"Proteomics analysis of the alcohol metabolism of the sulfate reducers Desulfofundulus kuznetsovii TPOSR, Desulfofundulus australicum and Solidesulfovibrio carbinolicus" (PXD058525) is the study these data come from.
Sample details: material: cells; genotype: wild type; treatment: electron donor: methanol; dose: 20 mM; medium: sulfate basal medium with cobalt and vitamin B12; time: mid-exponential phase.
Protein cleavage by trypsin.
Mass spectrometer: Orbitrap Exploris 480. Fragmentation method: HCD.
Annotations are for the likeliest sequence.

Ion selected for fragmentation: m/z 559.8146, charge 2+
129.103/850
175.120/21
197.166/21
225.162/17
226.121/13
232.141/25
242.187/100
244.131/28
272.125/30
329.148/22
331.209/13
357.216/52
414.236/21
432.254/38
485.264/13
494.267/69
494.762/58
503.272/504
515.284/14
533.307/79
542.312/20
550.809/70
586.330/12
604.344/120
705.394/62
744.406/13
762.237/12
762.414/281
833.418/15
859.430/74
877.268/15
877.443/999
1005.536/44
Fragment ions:
mz,ion
877.443,y9
503.272,y10 2+
762.414,y8
604.344,y6
242.187,b2
533.307,y5
859.430,y9-H2O
550.809,precursor-H2O 2+
494.267,y10-H2O 2+
705.394,y7
494.762,y10-NH3 2+
357.216,b3
1005.536,y10
432.254,y4
244.131,internal-KD
232.141,y2
414.236,b4
175.120,y1
225.162,b2-NH3
515.284,b5
331.209,y3
744.406,y8-H2O
Matches: {"IKDGTATTVGR": "99%"}
Modifications: none
Monoisotopic mass: 1117.6091 Da
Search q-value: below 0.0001
From protein: 2-isopropylmalate synthase (leuA, A0A4P6HM07)
Precursor neutral mass: 1117.615 Da